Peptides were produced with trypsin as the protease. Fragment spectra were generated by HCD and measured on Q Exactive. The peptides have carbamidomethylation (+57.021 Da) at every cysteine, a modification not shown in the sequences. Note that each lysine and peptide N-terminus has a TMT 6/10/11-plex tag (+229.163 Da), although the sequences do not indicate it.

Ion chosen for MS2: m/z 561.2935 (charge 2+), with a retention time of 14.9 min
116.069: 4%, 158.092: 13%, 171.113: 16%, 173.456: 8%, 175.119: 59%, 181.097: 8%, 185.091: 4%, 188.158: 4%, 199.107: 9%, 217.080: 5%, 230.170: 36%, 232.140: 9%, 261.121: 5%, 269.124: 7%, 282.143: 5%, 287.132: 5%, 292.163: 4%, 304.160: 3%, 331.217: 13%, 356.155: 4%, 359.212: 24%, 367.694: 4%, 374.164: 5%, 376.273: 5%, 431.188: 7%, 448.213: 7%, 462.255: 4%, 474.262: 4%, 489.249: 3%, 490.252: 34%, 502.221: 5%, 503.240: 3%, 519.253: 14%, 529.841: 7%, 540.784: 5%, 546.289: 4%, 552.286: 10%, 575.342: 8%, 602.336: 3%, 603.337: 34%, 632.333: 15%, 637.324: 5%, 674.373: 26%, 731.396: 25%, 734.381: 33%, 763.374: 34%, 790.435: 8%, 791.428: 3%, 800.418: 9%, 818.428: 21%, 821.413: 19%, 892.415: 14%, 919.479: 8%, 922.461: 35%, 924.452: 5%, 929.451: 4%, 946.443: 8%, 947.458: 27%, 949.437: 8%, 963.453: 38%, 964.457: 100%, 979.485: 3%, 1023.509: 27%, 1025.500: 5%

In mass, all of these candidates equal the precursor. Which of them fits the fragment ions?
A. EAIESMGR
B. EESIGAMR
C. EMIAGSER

Select C (EMIAGSER).

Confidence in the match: high, 99%
Ion assignments:
158.092 → y1-NH3
175.119 → y1
217.080 → int SE
230.170 → cleaved tag
287.132 → y2-NH3
304.160 → y2
331.217 → a1
359.212 → b1
374.164 → y3-NH3
431.188 → y4-NH3
448.213 → y4
462.255 → a2
490.252 → b2
502.221 → y5-NH3
519.253 → y5
552.286 → p-H2O 2+
575.342 → a3
603.337 → b3
632.333 → y6
674.373 → b4
731.396 → b5
763.374 → y7
790.435 → a6
800.418 → b6-H2O
818.428 → b6
919.479 → a7
929.451 → b7-H2O
947.458 → b7